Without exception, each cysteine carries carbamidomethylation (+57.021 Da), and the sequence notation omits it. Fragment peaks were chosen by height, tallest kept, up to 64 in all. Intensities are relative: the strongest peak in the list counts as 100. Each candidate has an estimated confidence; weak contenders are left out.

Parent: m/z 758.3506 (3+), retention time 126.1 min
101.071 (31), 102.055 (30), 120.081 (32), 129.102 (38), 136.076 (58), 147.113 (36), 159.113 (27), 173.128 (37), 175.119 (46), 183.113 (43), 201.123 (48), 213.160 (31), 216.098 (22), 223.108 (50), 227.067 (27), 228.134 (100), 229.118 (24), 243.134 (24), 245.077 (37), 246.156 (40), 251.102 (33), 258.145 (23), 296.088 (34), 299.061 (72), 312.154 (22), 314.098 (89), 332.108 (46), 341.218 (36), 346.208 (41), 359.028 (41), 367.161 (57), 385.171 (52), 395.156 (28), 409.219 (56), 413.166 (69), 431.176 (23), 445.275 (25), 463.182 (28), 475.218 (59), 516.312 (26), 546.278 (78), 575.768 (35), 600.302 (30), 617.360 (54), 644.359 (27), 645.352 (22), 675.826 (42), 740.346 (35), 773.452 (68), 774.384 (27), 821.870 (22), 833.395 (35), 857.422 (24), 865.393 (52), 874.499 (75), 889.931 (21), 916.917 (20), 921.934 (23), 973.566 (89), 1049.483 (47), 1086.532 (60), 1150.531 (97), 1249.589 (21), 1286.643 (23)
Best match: EDSVLSYETVTQM(ox)EVHYAR
P(correct): 99%
Could also be: none found
Modified residues: oxidation on M13
Calculated mass: 2272.0318 Da
Error: -0.8 ppm
Intensity explained: 46%
Bond coverage: 16 of 18
From protein: Disks large homolog 4 (DLG4, P78352)
Position in protein: 517-535
Measured neutral mass: 2272.030 Da
Ion assignments: immonium Q at 101.071; a1 at 102.055; immonium Y at 136.076; y1 at 175.119; b2-18 at 227.067; b2 at 245.077; y2 at 246.156; b3-18 at 314.098; b3 at 332.108; y3 at 409.219; b4-18 at 413.166; b4 at 431.176; y4 at 546.278; y9^2 at 575.768; y5 at 645.352; y11^2 at 675.826; y12^2 at 740.346; y6 at 774.384; y13^2 at 821.870; y14-64^2 at 833.395; y7-64 at 857.422; y14^2 at 865.393; y15-64^2 at 889.931; y15^2 at 921.934; y8 at 1049.483; y9-64 at 1086.532; y9 at 1150.531; y10 at 1249.589; y11-64 at 1286.643

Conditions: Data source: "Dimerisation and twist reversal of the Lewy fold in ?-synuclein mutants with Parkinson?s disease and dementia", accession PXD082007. This one is from Homo sapiens. Conditions of this sample: material: brain; extract: sarkosyl-insoluble fraction; clinical group: Parkinson's disease; method: label-free LC-MS/MS, Q Exactive Plus. The protease here was trypsin. Fragmentation mode: HCD.